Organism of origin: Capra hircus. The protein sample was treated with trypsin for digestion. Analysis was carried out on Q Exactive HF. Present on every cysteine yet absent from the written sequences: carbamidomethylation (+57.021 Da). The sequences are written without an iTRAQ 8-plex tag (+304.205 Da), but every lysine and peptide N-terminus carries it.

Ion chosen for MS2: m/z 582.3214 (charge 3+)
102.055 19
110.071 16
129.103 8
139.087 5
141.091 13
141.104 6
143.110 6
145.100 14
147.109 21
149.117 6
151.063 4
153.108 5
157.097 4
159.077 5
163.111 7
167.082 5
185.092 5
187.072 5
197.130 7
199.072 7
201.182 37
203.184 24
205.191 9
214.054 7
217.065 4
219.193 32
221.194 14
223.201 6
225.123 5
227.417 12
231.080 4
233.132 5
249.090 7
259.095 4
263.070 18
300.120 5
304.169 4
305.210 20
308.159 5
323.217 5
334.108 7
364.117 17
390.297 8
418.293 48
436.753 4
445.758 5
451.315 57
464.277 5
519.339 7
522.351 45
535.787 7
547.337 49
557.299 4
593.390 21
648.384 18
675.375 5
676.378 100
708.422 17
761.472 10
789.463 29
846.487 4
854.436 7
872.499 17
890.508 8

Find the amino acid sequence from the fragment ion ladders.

Neutral mass 1743.942 Da (precursor m/z 582.3214, 3+).

The y series goes from the C-terminus, and its starting value is water plus a proton (19.018):
y1 451.315: +432.297 = K(+304.21)
y2 522.351: +71.036 = A
y3 593.390: +71.039 = A
y4 708.422: +115.032 = D
Last y ion to MH+: 1036.53 = residues not identified by this step

In the b series, reading runs from the N-terminus and begins at a proton (1.007):
b1 418.293: +417.286 = L/I with the terminal +304.21
b2 547.337: +129.044 = E
b3 676.378: +129.041 = E
b4 789.463: +113.085 = L/I
b5 890.508: +101.045 = T

From b 890.508, y 708.422 and the neutral mass: 147.03 = M(+15.99)

Sequence matched: LEELTM(ox)DAAK (theoretical mass 1743.954 Da). Telling L from I takes more than these masses.

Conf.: confident
Identified fragments:
y1: 451.315
y2: 522.351
y3: 593.390
y4: 708.422
b1: 418.293
b2: 547.337
b3: 676.378
b4: 789.463
b5: 890.508
b5-18: 872.499
a1: 390.297
a2: 519.339
a3: 648.384
a4: 761.472
internal DA-28: 159.077
internal DA: 187.072
internal TM(ox)-18: 231.080
internal TM(ox): 249.090
internal M(ox)D: 263.070
internal TM(ox)D: 364.117
imm E: 102.055
cleaved tag: 305.210